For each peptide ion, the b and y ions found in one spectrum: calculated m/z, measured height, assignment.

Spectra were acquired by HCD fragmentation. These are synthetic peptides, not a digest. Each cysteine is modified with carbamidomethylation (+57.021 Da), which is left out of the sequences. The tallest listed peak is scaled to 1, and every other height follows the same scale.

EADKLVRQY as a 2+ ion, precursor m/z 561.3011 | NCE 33
182.081;0.12 [y_1]
201.087;0.05 [b_2]
310.140;0.04 [y_2]
316.114;0.03 [b_3]
403.748;0.20 [y_6++]
406.735;0.07 [b_7++]
444.209;0.05 [b_4]
461.261;0.19 [y_7++]
466.241;0.36 [y_3]
470.764;0.24 [b_8++]
496.780;0.18 [y_8++]
557.293;0.10 [b_5]
565.309;0.89 [y_4]
656.361;0.03 [b_6]
678.393;1.00 [y_5]
806.488;0.26 [y_6]
812.462;0.04 [b_7]
921.515;0.30 [y_7]
940.521;0.04 [b_8]
992.552;0.03 [y_8]

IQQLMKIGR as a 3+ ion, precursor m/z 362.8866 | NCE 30
175.119;0.21 [y_1]
232.140;0.61 [y_2]
237.163;0.07 [y_4++]
242.150;0.17 [b_2]
302.684;0.13 [y_5++]
345.224;0.88 [y_3]
359.226;0.13 [y_6++]
370.208;0.15 [b_3]
423.255;0.07 [y_7++]
473.319;0.96 [y_4]
487.284;0.07 [y_8++]
604.360;1.00 [y_5]
717.444;0.71 [y_6]
845.503;0.05 [y_7]

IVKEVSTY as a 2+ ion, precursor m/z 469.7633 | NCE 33
182.081;1.00 [y_1]
213.160;0.17 [b_2]
283.129;0.21 [y_2]
370.161;0.02 [y_3]
469.229;0.13 [y_4]
470.297;0.24 [b_4]
569.366;0.07 [b_5]
656.398;0.06 [b_6]
726.367;0.50 [y_6]
825.435;0.18 [y_7]

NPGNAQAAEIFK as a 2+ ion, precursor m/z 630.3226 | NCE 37
147.113;0.50 [y_1]
212.103;0.46 [b_2]
269.124;0.42 [b_3]
294.181;1.00 [y_2]
383.167;0.17 [b_4]
407.265;0.37 [y_3]
454.204;0.09 [b_5]
536.308;0.23 [y_4]
573.301;0.21 [y_11++]
582.263;0.03 [b_6]
607.345;0.34 [y_5]
653.300;0.03 [b_7]
678.382;0.60 [y_6]
724.337;0.03 [b_8]
806.441;0.22 [y_7]
853.380;0.04 [b_9]
877.478;0.22 [y_8]
991.521;0.17 [y_9]
1048.542;0.21 [y_10]
1145.595;0.01 [y_11]

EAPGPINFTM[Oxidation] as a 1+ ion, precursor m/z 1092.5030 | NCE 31
166.053;0.09 [y_1]
267.101;0.22 [y_2]
355.161;0.03 [b_4]
414.169;0.05 [y_3]
528.212;0.11 [y_4]
565.298;0.03 [b_6]
679.341;0.04 [b_7]
738.349;0.18 [y_6]
795.371;0.06 [y_7]
826.409;0.06 [b_8]
892.423;1.00 [y_8]

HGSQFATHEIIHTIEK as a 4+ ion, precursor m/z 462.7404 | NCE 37
147.113;0.35 [y_1]
195.088;0.48 [b_2]
276.155;0.28 [y_2]
282.120;0.11 [b_3]
314.177;0.04 [y_5++]
389.239;0.12 [y_3]
410.178;0.75 [b_4]
433.699;0.24 [b_8++]
453.558;0.05 [b_12+++]
490.287;0.22 [y_4]
498.220;1.00 [b_9++]
554.762;0.31 [b_10++]
557.247;0.41 [b_5]
560.311;0.04 [y_9++]
611.304;0.12 [b_11++]
627.346;0.16 [y_5]
628.284;0.15 [b_6]
729.331;0.20 [b_7]
740.430;0.06 [y_6]
853.514;0.05 [y_7]
982.557;0.14 [y_8]

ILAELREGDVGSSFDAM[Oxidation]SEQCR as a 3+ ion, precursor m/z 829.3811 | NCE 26
175.119;0.14 [y_1]
227.175;0.43 [b_2]
298.213;0.13 [b_3]
335.150;0.26 [y_2]
413.663;0.11 [y_6++]
427.255;0.08 [b_4]
449.181;0.09 [y_7++]
463.208;0.28 [y_3]
499.269;0.08 [b_9++]
506.695;0.04 [y_8++]
548.803;0.04 [b_10++]
577.314;0.12 [b_11++]
580.229;0.13 [y_9++]
592.251;0.21 [y_4]
620.830;0.05 [b_12++]
623.745;0.07 [y_10++]
664.346;0.04 [b_13++]
667.261;0.05 [y_11++]
679.283;0.91 [y_5]
695.772;0.07 [y_12++]
696.440;0.10 [b_6]
745.306;0.03 [y_13++]
795.394;0.17 [b_15++]
825.483;0.04 [b_7]
826.318;0.50 [y_6]
830.912;0.09 [b_16++]
831.330;0.03 [y_15++]
882.504;0.06 [b_8]
897.355;0.58 [y_7]
904.430;0.03 [b_17++]
973.902;0.08 [y_17++]
997.531;0.36 [b_9]
1012.382;0.78 [y_8]
1030.444;0.13 [y_18++]
1094.965;0.17 [y_19++]
1096.600;0.40 [b_10]
1130.484;1.00 [y_20++]
1153.621;0.29 [b_11]
1159.451;0.28 [y_9]
1187.026;0.20 [y_21++]
1240.653;0.20 [b_12]
1246.483;0.14 [y_10]
1327.685;0.23 [b_13]
1333.515;0.06 [y_11]
1390.536;0.09 [y_12]
1474.754;0.10 [b_14]
1489.605;0.03 [y_13]
1589.781;0.11 [b_15]
1660.818;0.04 [b_16]

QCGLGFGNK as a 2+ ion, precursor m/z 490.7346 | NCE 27
147.113;0.13 [y_1]
233.126;0.02 [y_4++]
261.156;0.10 [y_2]
289.096;0.10 [b_2]
318.177;0.33 [y_3]
346.118;0.01 [b_3]
426.705;0.06 [y_8++]
465.246;0.15 [y_4]
516.224;0.01 [b_5]
522.267;1.00 [y_5]
635.351;0.14 [y_6]
692.373;0.82 [y_7]
720.313;0.05 [b_7]
834.356;0.04 [b_8]
852.403;0.12 [y_8]

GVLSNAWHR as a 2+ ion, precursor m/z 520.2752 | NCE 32
157.097;0.25 [b_2]
175.119;0.18 [y_1]
270.181;0.11 [b_3]
312.178;0.17 [y_2]
342.172;0.07 [y_5++]
357.213;0.03 [b_4]
385.688;0.22 [y_6++]
433.219;0.05 [b_8++]
442.230;0.43 [y_7++]
491.764;0.03 [y_8++]
498.257;0.24 [y_3]
542.293;0.02 [b_6]
569.294;0.23 [y_4]
683.337;0.37 [y_5]
770.369;1.00 [y_6]
865.432;0.04 [b_8]
883.453;0.54 [y_7]

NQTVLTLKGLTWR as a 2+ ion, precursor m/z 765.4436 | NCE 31
175.119;0.16 [y_1]
243.109;0.93 [b_2]
344.156;0.35 [b_3]
361.198;0.08 [y_2]
443.225;0.15 [b_4]
462.246;0.14 [y_3]
487.793;0.05 [y_8++]
544.335;0.11 [y_9++]
556.309;0.08 [b_5]
575.330;0.08 [y_4]
593.869;0.13 [y_10++]
632.352;0.70 [y_5]
644.393;0.36 [y_11++]
657.357;0.06 [b_6]
708.422;0.11 [y_12++]
760.446;0.53 [y_6]
770.441;0.03 [b_7]
873.531;0.36 [y_7]
898.536;0.04 [b_8]
955.557;0.02 [b_9]
974.578;0.80 [y_8]
1068.641;0.03 [b_10]
1087.662;1.00 [y_9]
1169.689;0.03 [b_11]
1186.731;0.39 [y_10]
1287.778;0.49 [y_11]